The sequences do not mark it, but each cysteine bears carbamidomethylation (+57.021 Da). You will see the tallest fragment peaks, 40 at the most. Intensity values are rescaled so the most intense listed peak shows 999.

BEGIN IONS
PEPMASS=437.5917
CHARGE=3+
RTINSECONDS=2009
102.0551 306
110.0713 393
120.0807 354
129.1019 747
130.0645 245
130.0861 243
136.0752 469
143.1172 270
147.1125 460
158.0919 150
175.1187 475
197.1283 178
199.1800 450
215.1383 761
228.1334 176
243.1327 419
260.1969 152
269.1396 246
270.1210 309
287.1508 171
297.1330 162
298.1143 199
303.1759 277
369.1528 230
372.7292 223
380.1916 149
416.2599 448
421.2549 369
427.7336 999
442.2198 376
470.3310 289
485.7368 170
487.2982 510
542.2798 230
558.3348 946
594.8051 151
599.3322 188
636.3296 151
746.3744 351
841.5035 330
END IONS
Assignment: LEINPHHPLIK
Estimated probability: 0.99
Mods: none
Calculated mass: 1309.7507 Da
Error: +2.0 ppm
Bonds covered: 7 of 10
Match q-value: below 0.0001
From protein: Heat shock protein 75 kDa, mitochondrial (A0A7M7Q761)
Location: 642-652
Precursor neutral mass: 1309.753 Da
Peak assignments:
m/z 102.0551: imm. E
m/z 110.0713: imm. H
m/z 129.1019: y1-H2O
m/z 130.0861: y1-NH3
m/z 147.1125: y1
m/z 215.1383: a2
m/z 243.1327: b2
m/z 260.1969: y2
m/z 372.7292: y6²⁺
m/z 421.2549: y7²⁺
m/z 470.3310: y4
m/z 599.3322: y10²⁺
m/z 841.5035: y7

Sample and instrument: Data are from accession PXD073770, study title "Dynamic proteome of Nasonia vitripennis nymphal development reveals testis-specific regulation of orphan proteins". The specimen is from Nasonia vitripennis. Digested with trypsin. Instrument: Q Exactive HF.